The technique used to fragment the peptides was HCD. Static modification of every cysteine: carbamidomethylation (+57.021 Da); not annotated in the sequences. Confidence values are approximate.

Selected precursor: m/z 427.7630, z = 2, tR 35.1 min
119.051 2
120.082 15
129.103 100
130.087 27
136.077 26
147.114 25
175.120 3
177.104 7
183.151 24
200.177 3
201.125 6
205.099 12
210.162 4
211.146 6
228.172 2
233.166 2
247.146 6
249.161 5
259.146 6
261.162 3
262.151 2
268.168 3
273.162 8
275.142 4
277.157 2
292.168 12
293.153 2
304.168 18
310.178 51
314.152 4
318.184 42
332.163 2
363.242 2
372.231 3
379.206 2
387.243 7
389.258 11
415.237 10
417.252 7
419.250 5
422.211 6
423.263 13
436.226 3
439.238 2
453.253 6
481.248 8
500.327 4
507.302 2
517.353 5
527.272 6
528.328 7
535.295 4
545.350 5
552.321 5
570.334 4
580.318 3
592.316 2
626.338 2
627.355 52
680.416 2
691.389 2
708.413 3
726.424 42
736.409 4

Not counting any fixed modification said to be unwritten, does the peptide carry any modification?
No, none.

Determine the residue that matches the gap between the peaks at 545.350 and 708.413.
They sit 163.063 apart, and that matches tyrosine (Y) (residue mass 163.063).

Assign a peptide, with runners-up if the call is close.
KVGFLYK (very high, 99%)

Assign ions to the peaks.
immonium F = 120.082, y_1-18 = 129.103, y_1-17 = 130.087, immonium Y = 136.077, y_1 = 147.114, internal GF-28 = 177.104, a_2 = 200.177, internal GF = 205.099, b_2-18 = 210.162, b_2-17 = 211.146, b_2 = 228.172, internal FL-28 = 233.166, internal FL = 261.162, b_3-17 = 268.168, y_4-17^2+ = 277.157, y_2-18 = 292.168, y_2-17 = 293.153, internal VGF = 304.168, y_2 = 310.178, internal GFL = 318.184, b_4-17 = 415.237, internal VGFL = 417.252, precursor-17^2+ = 419.250, y_3 = 423.263, internal GFLY = 481.248, a_5 = 517.353, b_5 = 545.350, y_4-18 = 552.321, y_4 = 570.334, y_5 = 627.355, a_6 = 680.416, b_6-17 = 691.389, b_6 = 708.413, y_6 = 726.424

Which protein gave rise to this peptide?
Arf-GAP with SH3 domain, ANK repeat and PH domain-containing protein 3 (ASAP3, Q8TDY4), residues 305 to 311.

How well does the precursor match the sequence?
The expected m/z is 427.7604, making the error +6.2 ppm.